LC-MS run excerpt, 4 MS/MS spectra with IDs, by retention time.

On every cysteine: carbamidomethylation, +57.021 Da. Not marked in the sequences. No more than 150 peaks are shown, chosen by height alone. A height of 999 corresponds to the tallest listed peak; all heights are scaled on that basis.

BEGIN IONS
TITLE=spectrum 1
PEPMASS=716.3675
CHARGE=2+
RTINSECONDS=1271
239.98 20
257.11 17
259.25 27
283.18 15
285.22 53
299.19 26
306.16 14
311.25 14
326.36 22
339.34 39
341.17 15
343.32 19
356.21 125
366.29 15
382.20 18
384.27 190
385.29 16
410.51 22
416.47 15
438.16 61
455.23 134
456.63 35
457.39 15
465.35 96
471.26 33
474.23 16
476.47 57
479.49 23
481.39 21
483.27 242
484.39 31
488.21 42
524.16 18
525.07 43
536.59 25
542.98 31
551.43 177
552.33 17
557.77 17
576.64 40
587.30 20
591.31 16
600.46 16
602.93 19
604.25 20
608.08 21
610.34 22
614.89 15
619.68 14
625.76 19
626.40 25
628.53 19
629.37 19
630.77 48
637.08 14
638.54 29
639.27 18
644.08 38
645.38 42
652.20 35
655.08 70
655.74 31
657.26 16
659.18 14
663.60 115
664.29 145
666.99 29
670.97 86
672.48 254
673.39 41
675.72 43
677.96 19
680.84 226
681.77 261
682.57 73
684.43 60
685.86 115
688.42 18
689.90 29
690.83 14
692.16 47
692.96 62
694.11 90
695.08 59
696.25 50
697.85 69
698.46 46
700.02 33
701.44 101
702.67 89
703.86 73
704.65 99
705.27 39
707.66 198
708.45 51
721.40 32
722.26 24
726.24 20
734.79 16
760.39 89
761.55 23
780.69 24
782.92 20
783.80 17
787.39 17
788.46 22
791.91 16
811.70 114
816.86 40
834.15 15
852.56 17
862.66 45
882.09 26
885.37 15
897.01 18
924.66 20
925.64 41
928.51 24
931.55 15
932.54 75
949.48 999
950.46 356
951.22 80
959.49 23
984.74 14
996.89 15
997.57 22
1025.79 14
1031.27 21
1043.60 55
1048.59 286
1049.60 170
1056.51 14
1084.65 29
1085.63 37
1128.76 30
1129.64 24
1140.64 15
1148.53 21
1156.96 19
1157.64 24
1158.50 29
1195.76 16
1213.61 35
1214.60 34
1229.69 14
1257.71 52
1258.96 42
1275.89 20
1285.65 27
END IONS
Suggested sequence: VGAGVVPMSSGNTQK - 0.99
Peak assignments:
721.40	y7
949.48	y9
1048.59	y10
285.22	b4
384.27	b5
483.27	b6
1157.64	b13
1285.65	b14
465.35	b6-H2O
356.21	a5
455.23	a6
707.66	precursor-H2O^2+
385.29	b5 M+1
484.39	b6 M+1
950.46	y9 M+1
1049.60	y10 M+1

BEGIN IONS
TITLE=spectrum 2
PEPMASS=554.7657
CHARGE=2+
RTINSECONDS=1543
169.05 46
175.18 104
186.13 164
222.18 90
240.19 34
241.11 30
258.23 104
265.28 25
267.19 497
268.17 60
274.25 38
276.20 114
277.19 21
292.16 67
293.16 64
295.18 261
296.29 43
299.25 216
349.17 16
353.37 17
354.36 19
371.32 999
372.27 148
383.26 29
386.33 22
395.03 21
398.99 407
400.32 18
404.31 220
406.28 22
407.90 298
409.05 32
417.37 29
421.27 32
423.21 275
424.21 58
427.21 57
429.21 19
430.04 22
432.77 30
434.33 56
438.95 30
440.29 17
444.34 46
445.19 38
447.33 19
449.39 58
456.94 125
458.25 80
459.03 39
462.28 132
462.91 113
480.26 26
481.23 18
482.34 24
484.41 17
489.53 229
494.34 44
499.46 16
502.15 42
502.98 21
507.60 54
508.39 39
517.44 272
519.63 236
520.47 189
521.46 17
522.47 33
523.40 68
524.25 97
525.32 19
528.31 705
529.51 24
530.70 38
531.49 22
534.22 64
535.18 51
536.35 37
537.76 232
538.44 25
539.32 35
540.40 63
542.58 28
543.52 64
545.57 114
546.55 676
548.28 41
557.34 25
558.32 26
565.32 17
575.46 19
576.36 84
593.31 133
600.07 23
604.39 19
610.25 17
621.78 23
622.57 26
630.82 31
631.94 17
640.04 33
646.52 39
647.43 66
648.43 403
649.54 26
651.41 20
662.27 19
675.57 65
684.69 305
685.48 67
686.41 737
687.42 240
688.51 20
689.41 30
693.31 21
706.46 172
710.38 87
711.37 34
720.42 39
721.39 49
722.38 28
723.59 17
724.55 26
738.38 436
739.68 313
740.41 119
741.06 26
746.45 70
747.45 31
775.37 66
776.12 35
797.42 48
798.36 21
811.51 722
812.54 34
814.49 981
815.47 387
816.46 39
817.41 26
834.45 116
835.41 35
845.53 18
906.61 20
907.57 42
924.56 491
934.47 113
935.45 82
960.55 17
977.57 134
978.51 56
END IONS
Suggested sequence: MYQEWPVR - 0.99
Peak assignments:
175.18	y1
274.25	y2
371.32	y3
557.34	y4
686.41	y5
814.49	y6
407.90	y6^2+
977.57	y7
489.53	y7^2+
295.18	b2
423.21	b3
738.38	b5
934.47	b7
540.40	y4-NH3
797.42	y6-NH3
406.28	b3-NH3
534.22	b4-H2O
720.42	b5-H2O
721.39	b5-NH3
267.19	a2
524.25	a4
710.38	a5
372.27	y3 M+1
424.21	b3 M+1
687.42	y5 M+1
722.38	b5-NH3 M+1
798.36	y6-NH3 M+1
815.47	y6 M+1
935.45	b7 M+1
978.51	y7 M+1

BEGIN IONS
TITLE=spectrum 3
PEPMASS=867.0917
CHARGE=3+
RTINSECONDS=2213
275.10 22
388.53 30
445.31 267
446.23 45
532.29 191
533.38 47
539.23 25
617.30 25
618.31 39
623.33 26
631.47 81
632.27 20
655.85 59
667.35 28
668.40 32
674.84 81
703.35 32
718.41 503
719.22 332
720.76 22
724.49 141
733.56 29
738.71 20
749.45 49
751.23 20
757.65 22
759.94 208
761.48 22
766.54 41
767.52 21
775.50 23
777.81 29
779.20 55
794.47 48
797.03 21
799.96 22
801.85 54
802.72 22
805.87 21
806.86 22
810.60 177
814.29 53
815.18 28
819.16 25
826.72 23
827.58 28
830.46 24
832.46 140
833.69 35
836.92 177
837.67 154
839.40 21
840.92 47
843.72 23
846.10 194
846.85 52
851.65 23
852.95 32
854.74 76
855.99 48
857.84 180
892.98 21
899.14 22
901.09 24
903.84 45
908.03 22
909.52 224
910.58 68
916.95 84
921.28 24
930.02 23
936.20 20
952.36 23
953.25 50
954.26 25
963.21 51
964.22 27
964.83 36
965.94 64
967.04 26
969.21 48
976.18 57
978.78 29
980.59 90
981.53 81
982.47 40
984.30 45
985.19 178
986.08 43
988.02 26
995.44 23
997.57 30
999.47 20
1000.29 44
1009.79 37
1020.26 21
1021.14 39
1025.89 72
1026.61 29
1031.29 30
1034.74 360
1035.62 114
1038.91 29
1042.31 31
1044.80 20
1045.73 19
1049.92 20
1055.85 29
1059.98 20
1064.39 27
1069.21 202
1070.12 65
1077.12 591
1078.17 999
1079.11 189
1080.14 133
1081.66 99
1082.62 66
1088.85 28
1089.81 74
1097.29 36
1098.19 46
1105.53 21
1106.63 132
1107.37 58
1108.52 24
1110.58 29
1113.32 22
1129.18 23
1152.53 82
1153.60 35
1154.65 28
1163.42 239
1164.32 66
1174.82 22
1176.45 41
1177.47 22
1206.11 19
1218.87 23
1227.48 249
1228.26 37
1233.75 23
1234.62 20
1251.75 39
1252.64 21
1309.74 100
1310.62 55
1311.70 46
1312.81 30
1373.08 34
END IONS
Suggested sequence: SGHAADPDQGIDAIVATADYVSGLQK - 0.99
Peak assignments:
445.31	y4
532.29	y5
631.47	y6
794.47	y7
909.52	y8
980.59	y9
1081.66	y10
1152.53	y11
1251.75	y12
718.41	y14^2+
832.46	y16^2+
539.23	b6
674.84	b14^2+
724.49	b15^2+
759.94	b16^2+
810.60	b17^2+
846.10	b18^2+
985.19	b20^2+
1034.74	b21^2+
1078.17	b22^2+
1106.63	b23^2+
1163.42	b24^2+
1227.48	b25^2+
836.92	b18-H2O^2+
1069.21	b22-H2O^2+
446.23	y4 M+1
533.38	y5 M+1
632.27	y6 M+1
910.58	y8 M+1
1082.62	y10 M+1
1153.60	y11 M+1
1252.64	y12 M+1

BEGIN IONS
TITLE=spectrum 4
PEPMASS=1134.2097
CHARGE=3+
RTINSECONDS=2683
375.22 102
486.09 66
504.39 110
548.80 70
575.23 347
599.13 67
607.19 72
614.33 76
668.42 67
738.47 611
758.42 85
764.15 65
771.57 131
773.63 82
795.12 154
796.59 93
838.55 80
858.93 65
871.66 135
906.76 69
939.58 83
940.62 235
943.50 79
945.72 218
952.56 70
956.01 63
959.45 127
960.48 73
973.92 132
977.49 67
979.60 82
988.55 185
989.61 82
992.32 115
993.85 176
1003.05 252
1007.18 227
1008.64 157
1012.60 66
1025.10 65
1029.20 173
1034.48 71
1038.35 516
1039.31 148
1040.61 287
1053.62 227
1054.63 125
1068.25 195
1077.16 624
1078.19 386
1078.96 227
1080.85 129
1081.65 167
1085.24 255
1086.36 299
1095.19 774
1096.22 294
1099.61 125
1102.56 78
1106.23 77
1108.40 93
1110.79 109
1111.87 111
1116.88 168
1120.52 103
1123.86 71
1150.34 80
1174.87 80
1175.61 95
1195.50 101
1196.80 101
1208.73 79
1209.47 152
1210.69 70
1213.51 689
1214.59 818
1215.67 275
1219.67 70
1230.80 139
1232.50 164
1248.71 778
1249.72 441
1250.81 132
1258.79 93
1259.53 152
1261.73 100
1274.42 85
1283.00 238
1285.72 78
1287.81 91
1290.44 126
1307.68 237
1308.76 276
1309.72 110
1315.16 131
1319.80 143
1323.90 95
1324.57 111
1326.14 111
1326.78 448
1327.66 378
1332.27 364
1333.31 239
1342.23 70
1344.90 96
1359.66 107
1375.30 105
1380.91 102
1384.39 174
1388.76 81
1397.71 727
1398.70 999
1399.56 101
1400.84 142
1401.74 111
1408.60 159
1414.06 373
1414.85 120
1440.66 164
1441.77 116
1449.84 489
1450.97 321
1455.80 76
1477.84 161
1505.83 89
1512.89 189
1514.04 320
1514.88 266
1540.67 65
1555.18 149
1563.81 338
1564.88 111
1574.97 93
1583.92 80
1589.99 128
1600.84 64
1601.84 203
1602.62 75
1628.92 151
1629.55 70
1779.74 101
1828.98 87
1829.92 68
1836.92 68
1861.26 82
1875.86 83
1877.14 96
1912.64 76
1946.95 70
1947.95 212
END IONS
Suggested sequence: DYVASVENELKPMLEDGIAICDTVYAEVEK - 0.99
Peak assignments:
375.22	y3
504.39	y4
575.23	y5
738.47	y6
1053.62	y9
1213.51	y10
1326.78	y11
1397.71	y12
906.76	y16^2+
1077.16	y19^2+
956.01	y25^3+
1120.52	b10
1248.71	b11
1589.99	b14
1038.35	b19^2+
1174.87	b21^2+
1232.50	b22^2+
1283.00	b23^2+
1332.27	b24^2+
1414.06	b25^2+
1514.04	b27^2+
1308.76	y11-H2O
1102.56	b10-H2O
1054.63	y9 M+1
1249.72	b11 M+1
1309.72	y11-H2O M+1
1327.66	y11 M+1

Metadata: The sample was taken from Eubacterium limosum. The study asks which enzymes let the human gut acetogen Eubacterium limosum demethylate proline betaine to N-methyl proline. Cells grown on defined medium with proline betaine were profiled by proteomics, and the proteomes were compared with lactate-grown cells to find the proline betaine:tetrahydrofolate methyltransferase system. Peptides were generated by digestion with trypsin. Instrument | Orbitrap Fusion. The fragment scans are low resolution (about ±0.5 m/z).